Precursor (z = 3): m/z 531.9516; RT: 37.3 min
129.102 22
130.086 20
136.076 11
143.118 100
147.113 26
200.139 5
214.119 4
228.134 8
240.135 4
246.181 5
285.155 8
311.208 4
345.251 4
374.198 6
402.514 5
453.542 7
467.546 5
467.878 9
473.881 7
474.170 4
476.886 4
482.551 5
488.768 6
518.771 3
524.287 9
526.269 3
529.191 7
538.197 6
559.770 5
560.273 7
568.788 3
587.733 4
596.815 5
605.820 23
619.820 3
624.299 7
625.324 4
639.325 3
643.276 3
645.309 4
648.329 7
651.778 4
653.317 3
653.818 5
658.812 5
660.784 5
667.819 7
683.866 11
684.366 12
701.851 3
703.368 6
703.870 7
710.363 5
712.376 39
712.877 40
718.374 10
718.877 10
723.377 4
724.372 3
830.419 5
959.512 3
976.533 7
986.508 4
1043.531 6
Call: [Carbamidomethyl]-LGGVYAPRPSTGPHK, 80%
Neutral mass: 1592.833 Da
Fragment annotation:
- 147.113: y1 +K
- 723.377: y7
- 976.533: y9 +PR
- 488.768: y9^2+
- 524.287: y10^2+ +A
- 605.820: y11^2+ +Y
- 683.866: y13^2+ +GV
- 712.376: y14^2+ +G
- 228.134: b2 +[Carbamidomethyl]-LG
- 285.155: b3 +G
- 724.372: b14^2+
- 129.102: y1-18
- 130.086: y1-17
- 959.512: y9-17
- 596.815: y11-18^2+
- 703.368: y14-18^2+
- 143.118: a1
- 200.139: a2
- 214.119: internal GGV
- 136.076: immonium Y
- 684.366: y13^2+ isotope
- 703.870: y14-18^2+ isotope
- 712.877: y14^2+ isotope

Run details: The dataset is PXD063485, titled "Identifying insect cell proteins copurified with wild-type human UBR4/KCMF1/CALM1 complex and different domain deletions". The analysed material came from Trichoplusia ni. Recorded for this sample: strain: High Five cells; material: purified recombinant human UBR4/KCMF1/CALM1 complex with copurified insect proteins; extract: HisTrap affinity and size-exclusion purification. The peptides result from digestion with trypsin. Peptides were fragmented with HCD and the spectra were recorded on Orbitrap Exploris 480.